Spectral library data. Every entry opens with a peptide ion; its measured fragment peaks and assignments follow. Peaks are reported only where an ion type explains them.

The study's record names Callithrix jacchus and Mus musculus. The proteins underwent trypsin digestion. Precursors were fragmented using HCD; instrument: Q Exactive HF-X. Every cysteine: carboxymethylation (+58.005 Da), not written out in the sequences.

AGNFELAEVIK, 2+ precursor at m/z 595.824
84.045 11 <immonium E-H2O>
84.081 19 <immonium K-NH3>
86.097 100 <immonium L/I>
87.056 18 <immonium N>
101.071 9 <a2>
102.055 10 <immonium E>
120.081 28 <immonium F>
129.066 8 <b2>
129.102 24 <y1-H2O>
130.086 10 <y1-NH3>
147.113 20 <y1>
185.165 8 <int(VI-CO)>
201.123 7 <int(EV-CO)>
213.160 4 <int(VI)>
215.139 9 <int(EL-CO)>
229.116 4 <int(EV)>
243.109 12 <b3>
243.134 3 <int(EL)>
260.196 8 <y2>
300.156 4 <int(AEV)>
314.172 3 <int(ELA)>
359.267 4 <y3>
413.238 3 <int(LAEV)>
488.308 3 <y4>
559.345 9 <y5>
672.429 13 <y6>
801.473 10 <y7>
948.538 4 <y8>
Conf.: 99%

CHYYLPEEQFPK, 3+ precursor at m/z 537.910
120.081 59 <immonium F>
129.102 46 <y1-H2O>
130.086 14 <y1-NH3>
134.027 7 <a1>
136.075 100 <immonium Y>
147.112 27 <y1>
226.154 11 <y2-H2O>
244.165 43 <y2>
299.081 33 <b2>
356.143 12 <int(PEE)>
391.235 10 <y3>
437.717 21 <y7 2+>
462.142 62 <b3>
484.199 8 <int(PEEQ)>
597.208 9 <a4>
625.205 31 <b4>
630.327 8 <y5-H2O>
648.332 15 <y5>
738.290 16 <b5>
777.376 19 <y6>
874.426 17 <y7>
Conf.: 99%

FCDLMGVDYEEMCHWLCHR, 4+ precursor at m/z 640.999
281.095 28 <a2>
312.180 30 <y2>
390.134 27 <int(CDL)>
424.117 77 <b3>
473.192 65 <y3>
537.198 31 <b4>
586.273 65 <y4>
656.755 34 <y9-H2O 2+>
665.757 35 <y9 2+>
725.268 25 <b6>
730.276 40 <y10 2+>
772.354 100 <y5>
811.814 36 <y11 2+>
869.320 46 <y12 2+>
909.414 50 <y6>
1070.427 47 <y7>
1201.468 25 <y8>
Conf.: 99%